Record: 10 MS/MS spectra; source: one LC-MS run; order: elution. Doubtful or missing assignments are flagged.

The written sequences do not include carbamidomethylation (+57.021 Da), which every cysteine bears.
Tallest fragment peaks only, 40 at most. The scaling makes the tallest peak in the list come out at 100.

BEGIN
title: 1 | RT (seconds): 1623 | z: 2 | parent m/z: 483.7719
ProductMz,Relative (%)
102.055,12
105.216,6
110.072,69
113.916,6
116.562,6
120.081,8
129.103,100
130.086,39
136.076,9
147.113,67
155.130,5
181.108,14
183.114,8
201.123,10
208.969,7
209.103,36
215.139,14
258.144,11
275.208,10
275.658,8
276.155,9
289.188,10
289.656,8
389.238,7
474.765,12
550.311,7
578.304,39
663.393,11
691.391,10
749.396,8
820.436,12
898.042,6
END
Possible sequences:
1. [Delta:H(2)C(2)]-YM[Oxidation]KIIEK: fair, 65%
Explained peaks: 102.055: imm E | 129.103: y1-H2O | 130.086: y1-NH3 | 136.076: imm Y | 147.113: y1 | 258.144: y2-H2O | 276.155: y2 | 289.656: b4²⁺ | 389.238: y3 | 474.765: precursor-H2O²⁺ | 550.311: a4 | 578.304: b4 | 663.393: a5 | 691.391: b5 | 820.436: b6

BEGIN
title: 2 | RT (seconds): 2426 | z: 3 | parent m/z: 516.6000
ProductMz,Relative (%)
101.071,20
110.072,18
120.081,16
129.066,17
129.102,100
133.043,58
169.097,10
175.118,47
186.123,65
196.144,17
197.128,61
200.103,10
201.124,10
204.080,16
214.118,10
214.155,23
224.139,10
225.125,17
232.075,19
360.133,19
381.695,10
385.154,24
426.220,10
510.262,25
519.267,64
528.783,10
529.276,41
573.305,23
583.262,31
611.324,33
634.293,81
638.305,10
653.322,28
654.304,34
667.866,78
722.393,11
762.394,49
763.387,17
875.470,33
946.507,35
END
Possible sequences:
1. QLCAQALKDGWTR selected as M+1: firm, 99%
Bonds covered: 8 of 12 | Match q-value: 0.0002
Explained peaks: 101.071: a1 | 133.043: imm C(cam) | 175.118: y1 | 200.103: AQ internal | 204.080: CA-CO internal | 214.155: a2 | 224.139: b2-H2O | 225.125: b2-NH3 | 232.075: CA internal | 360.133: CAQ internal | 381.695: y6²⁺ | 385.154: b3-NH3 | 510.262: precursor-H2O³⁺ | 519.267: y4 | 528.783: y9-H2O²⁺ | 529.276: y9-NH3²⁺ | 573.305: y10²⁺ | 583.262: b5-H2O | 634.293: y5 | 653.322: y11²⁺ | 654.304: b6-H2O | 875.470: y7 | 946.507: y8

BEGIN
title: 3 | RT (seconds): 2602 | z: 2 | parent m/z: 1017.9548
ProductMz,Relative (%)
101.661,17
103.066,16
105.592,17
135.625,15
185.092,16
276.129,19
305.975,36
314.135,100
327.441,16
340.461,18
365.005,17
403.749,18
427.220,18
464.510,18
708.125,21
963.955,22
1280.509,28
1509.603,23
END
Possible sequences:
1. [Acetyl]-AAELVTQNCEAYEAHMR: speculative, 35%
Explained peaks: 185.092: b2 | 314.135: b3 | 427.220: b4 | 1280.509: y10 | 1509.603: y12

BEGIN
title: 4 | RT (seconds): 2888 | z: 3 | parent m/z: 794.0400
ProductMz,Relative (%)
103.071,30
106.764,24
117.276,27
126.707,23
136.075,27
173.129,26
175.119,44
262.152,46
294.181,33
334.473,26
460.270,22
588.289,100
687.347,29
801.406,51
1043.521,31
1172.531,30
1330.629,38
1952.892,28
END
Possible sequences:
1. TVM[Oxidation]AHGCYLSAEELNVFHER selected as M+1: good, 90%
Bonds covered: 6 of 19 | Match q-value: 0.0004
Explained peaks: 136.075: imm Y | 173.129: a2 | 175.119: y1 | 588.289: y4 | 687.347: y5 | 801.406: y6 | 1043.521: y8 | 1330.629: y11

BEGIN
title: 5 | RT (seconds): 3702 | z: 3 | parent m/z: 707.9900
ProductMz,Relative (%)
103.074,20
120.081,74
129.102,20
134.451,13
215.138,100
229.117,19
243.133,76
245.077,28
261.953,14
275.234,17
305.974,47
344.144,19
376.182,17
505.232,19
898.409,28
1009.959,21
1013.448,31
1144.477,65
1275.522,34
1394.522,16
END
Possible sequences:
1. IEFLDEVMMDACNRYSK selected as M+1: good, 90%
Bonds covered: 5 of 16 | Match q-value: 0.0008
Explained peaks: 120.081: imm F | 129.102: y1-H2O | 215.138: a2 | 229.117: LD internal | 243.133: b2 | 245.077: DE internal | 344.144: DEV internal | 376.182: FLD internal | 898.409: y7 | 1013.448: y8 | 1144.477: y9 | 1275.522: y10

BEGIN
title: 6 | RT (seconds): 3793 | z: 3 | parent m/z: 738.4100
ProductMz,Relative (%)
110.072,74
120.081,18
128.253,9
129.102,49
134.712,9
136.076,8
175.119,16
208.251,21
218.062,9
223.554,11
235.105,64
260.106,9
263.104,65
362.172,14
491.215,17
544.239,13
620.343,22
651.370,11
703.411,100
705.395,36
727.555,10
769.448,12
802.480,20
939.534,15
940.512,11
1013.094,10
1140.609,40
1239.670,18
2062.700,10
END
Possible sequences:
1. DFVEALKAVVGGSHVSTAAVVR selected as M+1: firm, 99%
Bonds covered: 11 of 21 | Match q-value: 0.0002
Explained peaks: 110.072: imm H | 120.081: imm F | 175.119: y1 | 235.105: a2 | 263.104: b2 | 362.172: b3 | 491.215: b4 | 544.239: b5-H2O | 620.343: y13²⁺ | 703.411: y7 | 705.395: y15²⁺ | 769.448: y16²⁺ | 802.480: y8 | 939.534: y9 | 1140.609: y12 | 1239.670: y13

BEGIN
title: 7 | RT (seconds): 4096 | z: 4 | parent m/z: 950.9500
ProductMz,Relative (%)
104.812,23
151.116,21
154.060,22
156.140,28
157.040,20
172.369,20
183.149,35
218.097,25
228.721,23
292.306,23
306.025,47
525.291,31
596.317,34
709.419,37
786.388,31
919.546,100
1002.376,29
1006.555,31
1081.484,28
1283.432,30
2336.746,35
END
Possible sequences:
1. GDVDMSEVEHFMPILMEKEEEGM[Oxidation]LSPILAHGGVR selected as M+2: speculative, 20%
2. GDVDMSEVEHFMPILM[Oxidation]EKEEEGMLSPILAHGGVR selected as M+2: speculative, 15%
3. GDVDM[Oxidation]SEVEHFMPILMEKEEEGMLSPILAHGGVR selected as M+2: speculative, 15%
4. GDVDMSEVEHFM[Oxidation]PILMEKEEEGMLSPILAHGGVR selected as M+2: speculative, 10%
The site of the modification is ambiguous.
Explained peaks for the first candidate: 525.291: y5 | 596.317: y6 | 709.419: y7 | 919.546: y9

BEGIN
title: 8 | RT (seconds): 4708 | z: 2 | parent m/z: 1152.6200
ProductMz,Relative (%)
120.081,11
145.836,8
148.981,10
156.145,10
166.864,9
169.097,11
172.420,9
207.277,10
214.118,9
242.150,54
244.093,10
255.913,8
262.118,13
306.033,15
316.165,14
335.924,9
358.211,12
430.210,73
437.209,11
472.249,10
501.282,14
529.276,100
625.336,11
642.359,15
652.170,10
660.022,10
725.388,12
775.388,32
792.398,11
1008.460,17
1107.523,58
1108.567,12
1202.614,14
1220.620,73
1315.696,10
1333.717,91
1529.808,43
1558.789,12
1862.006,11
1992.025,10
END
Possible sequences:
1. AVDRGYVQVLLTIYVDWHR selected as M+1: tentative, 55%
2. ERMGLLADLPVPPSEGGRPRR selected as M+1: speculative, 5%
More than one peptide fits the precursor and some of the fragments.
Explained peaks for the first candidate: 1202.614: y9 | 1315.696: y10 | 1862.006: y15 | 1992.025: b17

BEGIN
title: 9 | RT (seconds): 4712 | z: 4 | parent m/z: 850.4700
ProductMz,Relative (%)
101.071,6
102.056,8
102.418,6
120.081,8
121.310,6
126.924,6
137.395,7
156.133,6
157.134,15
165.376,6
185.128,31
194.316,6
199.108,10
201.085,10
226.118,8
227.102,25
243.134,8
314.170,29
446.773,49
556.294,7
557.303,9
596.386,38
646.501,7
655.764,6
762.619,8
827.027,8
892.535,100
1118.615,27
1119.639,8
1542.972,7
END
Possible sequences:
1. LAELELQMALAQILTHFEVQPEPGAAPVRPK selected as M+2: tentative, 55%
Explained peaks: 101.071: imm Q | 102.056: imm E | 120.081: imm F | 157.134: a2 | 185.128: b2 | 199.108: PE-CO internal | 201.085: AE internal | 226.118: QP internal | 227.102: PE internal | 243.134: EL internal | 314.170: b3 | 446.773: y9²⁺ | 556.294: b5 | 596.386: y5 | 892.535: y9 | 1118.615: y11

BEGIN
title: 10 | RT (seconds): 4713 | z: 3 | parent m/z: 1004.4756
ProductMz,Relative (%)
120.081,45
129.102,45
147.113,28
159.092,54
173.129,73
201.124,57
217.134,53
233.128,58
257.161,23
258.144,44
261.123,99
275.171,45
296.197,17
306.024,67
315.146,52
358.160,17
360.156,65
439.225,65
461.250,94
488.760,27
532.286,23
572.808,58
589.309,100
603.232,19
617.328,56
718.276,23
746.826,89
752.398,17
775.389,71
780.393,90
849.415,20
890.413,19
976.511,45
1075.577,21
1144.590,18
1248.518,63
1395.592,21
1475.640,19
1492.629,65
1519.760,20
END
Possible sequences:
1. [Delta:H(2)C(2)]-SFIKDYPVVSIEDPFDQDDWGAWQK: fair, 80%
Explained peaks: 120.081: imm F | 129.102: y1-H2O | 147.113: y1 | 159.092: imm W | 173.129: SI-CO internal | 201.124: SI internal | 233.128: a2 | 257.161: y2-H2O | 258.144: y2-NH3 | 261.123: b2 | 275.171: y2 | 296.197: PVV internal | 315.146: WQ internal | 358.160: IED internal | 360.156: DPF internal | 439.225: b7²⁺ | 461.250: y3 | 488.760: b8²⁺ | 532.286: y4 | 572.808: b10-H2O²⁺ | 589.309: y5 | 617.328: b5 | 746.826: y12²⁺ | 752.398: a6 | 775.389: y6 | 780.393: b6 | 890.413: y7 | 976.511: b8 | 1075.577: b9 | 1144.590: b10-H2O | 1248.518: y10 | 1395.592: y11 | 1519.760: b13

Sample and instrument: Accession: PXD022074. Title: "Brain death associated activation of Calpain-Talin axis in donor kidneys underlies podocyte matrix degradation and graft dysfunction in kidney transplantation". Origin (species): Homo sapiens. The sample: run type: fraction series; material: kidney cortex biopsy, pooled; fraction: gel slice 14. Digestion enzyme: trypsin. Instrument used: Q Exactive HF.